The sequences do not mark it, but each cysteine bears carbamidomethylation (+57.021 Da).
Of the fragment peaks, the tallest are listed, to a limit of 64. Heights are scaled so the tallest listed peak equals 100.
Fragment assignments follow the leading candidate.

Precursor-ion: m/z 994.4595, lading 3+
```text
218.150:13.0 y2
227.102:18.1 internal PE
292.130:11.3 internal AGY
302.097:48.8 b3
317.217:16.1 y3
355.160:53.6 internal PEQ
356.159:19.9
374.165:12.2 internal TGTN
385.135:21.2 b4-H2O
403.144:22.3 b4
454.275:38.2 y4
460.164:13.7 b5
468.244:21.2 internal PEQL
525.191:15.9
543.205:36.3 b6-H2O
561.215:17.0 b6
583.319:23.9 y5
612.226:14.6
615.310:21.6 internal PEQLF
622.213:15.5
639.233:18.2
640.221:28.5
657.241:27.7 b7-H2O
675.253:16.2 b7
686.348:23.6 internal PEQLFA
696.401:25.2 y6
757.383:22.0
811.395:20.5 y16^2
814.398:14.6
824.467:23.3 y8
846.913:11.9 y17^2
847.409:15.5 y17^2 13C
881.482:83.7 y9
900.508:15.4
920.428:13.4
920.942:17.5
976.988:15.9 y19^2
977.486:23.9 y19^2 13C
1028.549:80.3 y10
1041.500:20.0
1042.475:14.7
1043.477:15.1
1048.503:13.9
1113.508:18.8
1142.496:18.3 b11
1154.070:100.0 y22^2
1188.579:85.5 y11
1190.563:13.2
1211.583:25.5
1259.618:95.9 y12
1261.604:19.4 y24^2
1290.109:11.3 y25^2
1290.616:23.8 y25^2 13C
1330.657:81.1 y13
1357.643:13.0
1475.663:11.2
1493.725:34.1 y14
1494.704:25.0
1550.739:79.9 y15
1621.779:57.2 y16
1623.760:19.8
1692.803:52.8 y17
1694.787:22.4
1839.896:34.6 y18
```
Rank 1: DGETGTNPEQLFAAGYAACFGGALEHVAK [confident, 99%]
Mods: only the fixed ones
Calculated mass: 2980.3661 Da
Cleavages seen: 22 of 28
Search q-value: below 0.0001
Protein: Organic hydroperoxide resistance reductase B (BATR1942_04270, A0ABM5LV27)
Precursor neutral mass: 2980.357 Da

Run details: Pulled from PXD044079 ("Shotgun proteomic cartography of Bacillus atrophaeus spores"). Source organism: Bacillus atrophaeus ATCC 9372. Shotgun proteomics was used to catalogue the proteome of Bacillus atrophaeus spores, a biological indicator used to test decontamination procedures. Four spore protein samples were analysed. The sample was digested using trypsin. Instrument used: Q Exactive HF.